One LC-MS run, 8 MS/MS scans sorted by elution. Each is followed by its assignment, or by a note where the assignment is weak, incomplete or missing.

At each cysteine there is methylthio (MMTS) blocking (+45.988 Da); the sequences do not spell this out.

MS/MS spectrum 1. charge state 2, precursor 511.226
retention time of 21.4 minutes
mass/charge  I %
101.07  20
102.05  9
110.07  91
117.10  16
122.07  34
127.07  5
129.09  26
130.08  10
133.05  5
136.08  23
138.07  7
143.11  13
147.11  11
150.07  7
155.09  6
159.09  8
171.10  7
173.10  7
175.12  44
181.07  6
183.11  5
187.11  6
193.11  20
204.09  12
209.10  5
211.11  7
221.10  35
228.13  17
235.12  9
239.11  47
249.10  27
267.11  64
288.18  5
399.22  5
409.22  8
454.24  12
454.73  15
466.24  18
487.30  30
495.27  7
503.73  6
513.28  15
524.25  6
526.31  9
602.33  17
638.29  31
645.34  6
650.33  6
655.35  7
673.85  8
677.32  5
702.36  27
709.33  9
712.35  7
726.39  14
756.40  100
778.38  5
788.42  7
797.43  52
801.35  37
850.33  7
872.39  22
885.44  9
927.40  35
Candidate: none found

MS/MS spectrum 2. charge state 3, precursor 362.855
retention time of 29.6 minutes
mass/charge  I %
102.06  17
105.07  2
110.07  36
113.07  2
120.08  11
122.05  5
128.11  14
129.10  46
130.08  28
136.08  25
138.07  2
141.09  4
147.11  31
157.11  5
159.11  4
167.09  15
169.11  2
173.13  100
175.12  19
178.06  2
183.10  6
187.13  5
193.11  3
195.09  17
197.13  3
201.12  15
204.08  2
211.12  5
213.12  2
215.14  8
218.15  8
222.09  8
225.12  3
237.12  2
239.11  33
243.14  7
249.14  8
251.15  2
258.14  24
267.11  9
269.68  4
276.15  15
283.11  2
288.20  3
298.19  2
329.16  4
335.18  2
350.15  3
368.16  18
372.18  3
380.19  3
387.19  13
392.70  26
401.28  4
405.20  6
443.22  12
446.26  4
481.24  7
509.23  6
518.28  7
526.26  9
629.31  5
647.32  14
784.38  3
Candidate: SITHEIEEK selected as M+1
Match probability: 99%
Runners-up: none in contention
Cleavages seen: 7 of 8
Peaks accounted for: 173.13 -> a2, 110.07 -> H immonium, 239.11 -> TH internal, 147.11 -> y1, 130.08 -> y1-NH3, 392.70 -> y6^2+, 258.14 -> y2-H2O, 368.16 -> THE internal, 201.12 -> b2, 276.15 -> y2, 647.32 -> y5, 387.19 -> y3-H2O, 443.22 -> y7^2+, 267.11 -> HE internal, 518.28 -> y4, 481.24 -> ITHE internal, 243.14 -> EI internal, 509.23 -> HEIE internal, 405.20 -> y3, 629.31 -> y5-H2O, 211.12 -> TH-CO internal, 225.12 -> EI-H2O internal, 380.19 -> HEI internal, 350.15 -> THE-H2O internal, 372.18 -> EIE internal, 784.38 -> y6

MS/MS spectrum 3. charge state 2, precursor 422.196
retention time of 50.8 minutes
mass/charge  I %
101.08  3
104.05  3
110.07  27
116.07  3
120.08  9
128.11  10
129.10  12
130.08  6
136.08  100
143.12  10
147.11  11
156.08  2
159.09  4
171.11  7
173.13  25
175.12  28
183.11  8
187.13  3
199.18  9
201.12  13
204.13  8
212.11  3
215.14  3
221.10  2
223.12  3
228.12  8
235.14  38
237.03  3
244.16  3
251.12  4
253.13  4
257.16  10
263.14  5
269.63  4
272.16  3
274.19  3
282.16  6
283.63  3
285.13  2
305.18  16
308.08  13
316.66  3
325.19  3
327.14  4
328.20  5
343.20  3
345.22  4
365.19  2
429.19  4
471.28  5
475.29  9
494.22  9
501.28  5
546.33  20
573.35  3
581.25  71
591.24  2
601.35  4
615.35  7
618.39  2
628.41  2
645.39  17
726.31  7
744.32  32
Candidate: VYSCAVR
Match probability: 99%
Runners-up: none in contention
Cleavages seen: 6 of 6
Peaks accounted for: 136.08 -> Y immonium, 581.25 -> y5, 235.14 -> a2, 744.32 -> y6, 175.12 -> y1, 308.08 -> SCA internal, 494.22 -> y4, 171.11 -> AV internal, 726.31 -> y6-H2O, 328.20 -> y3-NH3, 263.14 -> b2, 345.22 -> y3, 274.19 -> y2

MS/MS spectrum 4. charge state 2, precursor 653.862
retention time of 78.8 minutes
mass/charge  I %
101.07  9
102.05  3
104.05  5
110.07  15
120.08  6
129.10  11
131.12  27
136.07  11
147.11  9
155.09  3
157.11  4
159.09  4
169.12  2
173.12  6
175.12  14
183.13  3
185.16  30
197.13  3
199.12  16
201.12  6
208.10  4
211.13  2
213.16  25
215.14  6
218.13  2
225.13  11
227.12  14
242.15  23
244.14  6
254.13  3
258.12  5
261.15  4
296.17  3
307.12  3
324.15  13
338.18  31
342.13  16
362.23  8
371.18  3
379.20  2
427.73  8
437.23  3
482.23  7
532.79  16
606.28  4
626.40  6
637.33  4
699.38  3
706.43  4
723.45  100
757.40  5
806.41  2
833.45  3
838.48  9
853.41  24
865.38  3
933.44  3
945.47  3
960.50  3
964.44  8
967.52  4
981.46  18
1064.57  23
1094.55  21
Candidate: LQPEDPPQLLR selected as M+1
Match probability: 99%
Runners-up: none in contention
Cleavages seen: 6 of 10
Peaks accounted for: 723.45 -> y6, 1064.57 -> y9, 242.15 -> b2, 532.79 -> y9^2+, 175.12 -> y1, 101.07 -> Q immonium, 838.48 -> y7, 362.23 -> y6^2+, 626.40 -> y5, 967.52 -> y8, 706.43 -> y6-NH3

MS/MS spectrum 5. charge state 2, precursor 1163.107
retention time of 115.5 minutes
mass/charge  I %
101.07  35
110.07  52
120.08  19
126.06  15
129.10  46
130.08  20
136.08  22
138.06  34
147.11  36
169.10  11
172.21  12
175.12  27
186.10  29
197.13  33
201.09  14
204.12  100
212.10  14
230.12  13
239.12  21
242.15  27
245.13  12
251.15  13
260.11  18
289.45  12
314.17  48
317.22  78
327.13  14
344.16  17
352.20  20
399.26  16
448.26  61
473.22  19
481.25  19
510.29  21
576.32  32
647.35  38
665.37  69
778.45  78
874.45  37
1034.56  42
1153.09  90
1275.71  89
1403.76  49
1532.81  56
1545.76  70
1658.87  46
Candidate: IAEITHLQQQLQESQQMLGK selected as M+2
Match probability: 99%
Runners-up: none in contention
Cleavages seen: 11 of 19
Protein's organism: Gallus gallus
Peaks accounted for: 1153.09 -> prec-H2O^2+, 1275.71 -> b11, 778.45 -> b7, 317.22 -> y3, 1545.76 -> y13, 665.37 -> b6, 448.26 -> y4, 1532.81 -> b13, 110.07 -> H immonium, 1403.76 -> b12, 314.17 -> b3, 129.10 -> y1-H2O, 1658.87 -> y14, 1034.56 -> b9, 647.35 -> b6-H2O, 874.45 -> b15^2+, 147.11 -> y1, 101.07 -> Q immonium, 576.32 -> y5, 242.15 -> LQ internal, 510.29 -> b5-H2O, 239.12 -> TH internal, 352.20 -> ITH internal, 260.11 -> QM internal, 344.16 -> SQQ internal, 201.09 -> AE internal, 251.15 -> HL internal, 245.13 -> ML internal

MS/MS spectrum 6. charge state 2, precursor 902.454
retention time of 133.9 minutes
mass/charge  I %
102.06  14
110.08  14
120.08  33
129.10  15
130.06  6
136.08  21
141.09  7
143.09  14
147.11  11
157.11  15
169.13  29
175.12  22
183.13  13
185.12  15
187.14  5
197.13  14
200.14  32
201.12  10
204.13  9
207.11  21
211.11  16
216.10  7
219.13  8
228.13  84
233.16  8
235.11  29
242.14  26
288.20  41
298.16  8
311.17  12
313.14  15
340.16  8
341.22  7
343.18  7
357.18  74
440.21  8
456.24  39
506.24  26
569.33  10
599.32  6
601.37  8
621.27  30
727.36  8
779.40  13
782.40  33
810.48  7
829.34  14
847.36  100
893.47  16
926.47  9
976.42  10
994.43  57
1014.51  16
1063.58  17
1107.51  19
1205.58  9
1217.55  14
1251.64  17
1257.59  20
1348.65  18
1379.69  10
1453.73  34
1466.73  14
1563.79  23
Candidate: NLEVIQLFPEN(+0.98)GNMGK
Match probability: 98%
Runners-up: none in contention
Cleavages seen: 11 of 15
Peaks accounted for: 847.36 -> y8, 228.13 -> b2, 357.18 -> b3, 994.43 -> y9, 456.24 -> b4, 120.08 -> F immonium, 200.14 -> a2, 621.27 -> y6, 506.24 -> y5, 1107.51 -> y10, 1348.65 -> y12, 1217.55 -> y11-H2O, 102.06 -> E immonium, 829.34 -> y8-H2O, 147.11 -> y1, 976.42 -> y9-H2O, 569.33 -> b5, 204.13 -> y2, 341.22 -> VIQ internal, 810.48 -> b7

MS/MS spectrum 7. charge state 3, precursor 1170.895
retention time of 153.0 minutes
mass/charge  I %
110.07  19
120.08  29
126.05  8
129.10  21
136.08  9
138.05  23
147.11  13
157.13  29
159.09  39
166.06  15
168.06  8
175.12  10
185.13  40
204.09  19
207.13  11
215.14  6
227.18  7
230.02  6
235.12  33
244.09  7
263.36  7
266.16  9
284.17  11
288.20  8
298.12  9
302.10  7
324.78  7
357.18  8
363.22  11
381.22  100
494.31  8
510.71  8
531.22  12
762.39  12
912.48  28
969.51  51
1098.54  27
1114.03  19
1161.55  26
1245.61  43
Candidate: ALLDFEDEDGNKFVAGDEWLFEGPGTYIPHK selected as M+1
Match probability: 85%
Runners-up: none in contention
Cleavages seen: 9 of 30
Peaks accounted for: 381.22 -> y3, 969.51 -> y9, 1245.61 -> y11, 185.13 -> b2, 159.09 -> W immonium, 235.12 -> PH internal, 120.08 -> F immonium, 157.13 -> a2, 912.48 -> y8, 1098.54 -> y10, 129.10 -> y1-H2O, 110.07 -> H immonium, 147.11 -> y1, 284.17 -> y2, 363.22 -> y3-H2O, 207.13 -> PH-CO internal, 266.16 -> y2-H2O, 136.08 -> Y immonium, 494.31 -> y4, 302.10 -> EDG internal, 244.09 -> AGD internal

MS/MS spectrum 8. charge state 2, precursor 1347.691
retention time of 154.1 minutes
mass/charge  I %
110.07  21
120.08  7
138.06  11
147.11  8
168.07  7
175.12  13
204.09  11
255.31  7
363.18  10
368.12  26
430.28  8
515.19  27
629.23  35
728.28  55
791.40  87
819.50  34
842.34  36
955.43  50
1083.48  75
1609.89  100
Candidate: DDHFNVNIQPPVGELLLPVTMSEK selected as M+2
Match probability: 90%
Runners-up: none in contention
Cleavages seen: 9 of 23
Protein's organism: Gallus gallus
Peaks accounted for: 1609.89 -> y15, 791.40 -> y7, 1083.48 -> b9, 955.43 -> b8, 842.34 -> b7, 629.23 -> b5, 515.19 -> b4, 368.12 -> b3, 110.07 -> H immonium, 363.18 -> y3, 147.11 -> y1, 120.08 -> F immonium

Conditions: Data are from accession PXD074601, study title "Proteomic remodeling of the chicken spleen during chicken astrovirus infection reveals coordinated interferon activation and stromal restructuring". The sample material stems from Gallus gallus. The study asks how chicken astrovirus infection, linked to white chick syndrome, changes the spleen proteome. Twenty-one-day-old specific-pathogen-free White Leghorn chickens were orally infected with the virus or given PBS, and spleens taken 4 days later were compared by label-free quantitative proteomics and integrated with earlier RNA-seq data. Experimental condition: strain: specific-pathogen-free White Leghorn; material: spleen; time: 4 days post-infection. The peptides result from digestion with trypsin. MS/MS acquired on Q Exactive.